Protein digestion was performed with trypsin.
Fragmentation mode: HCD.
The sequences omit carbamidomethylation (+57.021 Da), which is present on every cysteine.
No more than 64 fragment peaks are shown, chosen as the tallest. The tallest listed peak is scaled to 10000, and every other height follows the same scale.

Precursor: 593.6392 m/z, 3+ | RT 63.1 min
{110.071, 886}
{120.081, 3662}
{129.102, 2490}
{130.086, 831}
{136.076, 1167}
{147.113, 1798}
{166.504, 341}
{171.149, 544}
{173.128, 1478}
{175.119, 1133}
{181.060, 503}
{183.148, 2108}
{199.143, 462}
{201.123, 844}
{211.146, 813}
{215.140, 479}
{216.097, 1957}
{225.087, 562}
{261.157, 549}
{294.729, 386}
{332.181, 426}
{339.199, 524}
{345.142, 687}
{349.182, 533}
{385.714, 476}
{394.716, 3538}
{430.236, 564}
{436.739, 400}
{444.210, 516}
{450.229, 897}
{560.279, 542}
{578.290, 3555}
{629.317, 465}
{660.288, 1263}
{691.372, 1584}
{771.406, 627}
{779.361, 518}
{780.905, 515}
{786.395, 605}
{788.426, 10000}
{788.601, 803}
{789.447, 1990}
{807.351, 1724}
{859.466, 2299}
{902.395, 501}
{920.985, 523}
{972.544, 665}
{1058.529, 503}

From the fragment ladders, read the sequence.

Neutral precursor mass: 1777.896 Da, from m/z 593.6392 at charge 3+.

y series | from C-terminus | start H2O + H+ (19.018):
y1 175.119: +156.101 = R
y3 349.182: +174.063 = a mass that would fit S + S
y4 450.229: +101.047 = T
y5 578.290: +128.061 = Q
y6 691.372: +113.082 = L/I
y7 788.426: +97.054 = P
y8 859.466: +71.040 = A
y9 972.544: +113.078 = L/I
Going from the last y ion to the whole peptide (MH+): 806.36 = residues left unassigned

b ions, from the N-terminus, starting at a proton (1.007):
b2 216.097: +215.090 = a gap (could be N + T, or Q + S, in either order)
b3 345.142: +129.045 = E
b4 444.210: +99.068 = V
b6 660.288: +216.078 = a gap (could be D + T, or E + S, in either order)
b7 807.351: +147.063 = F

Reading, N- to C-terminus: [gap 215.090]EV[gap 216.078]FLAPLQT[gap 174.063]R (unresolved stretches are given as masses). Mass does not tell L from I, so L stands for either.

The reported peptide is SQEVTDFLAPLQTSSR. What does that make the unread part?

SQ accounts for the 215.090 gap (calc. 215.091).
TD accounts for the 216.078 gap (calc. 216.075).
SS accounts for the 174.063 gap (calc. 174.064).
Total: 1777.885 Da calculated, 1777.896 Da from the precursor.

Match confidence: very likely
Explained peaks: Imm-F 120.081, internal VT-CO 173.128, y1 175.119, internal PL-CO 183.148, internal VT 201.123, internal PL 211.146, b2 216.097, b3 345.142, y3 349.182, y7-H2O^2 385.714, y7^2 394.716, y8^2 430.236, b4 444.210, y4 450.229, y5-H2O 560.279, y5 578.290, b6 660.288, y6 691.372, y7-NH3 771.406, a7 779.361, y7 788.426, b7 807.351, y8 859.466, y9 972.544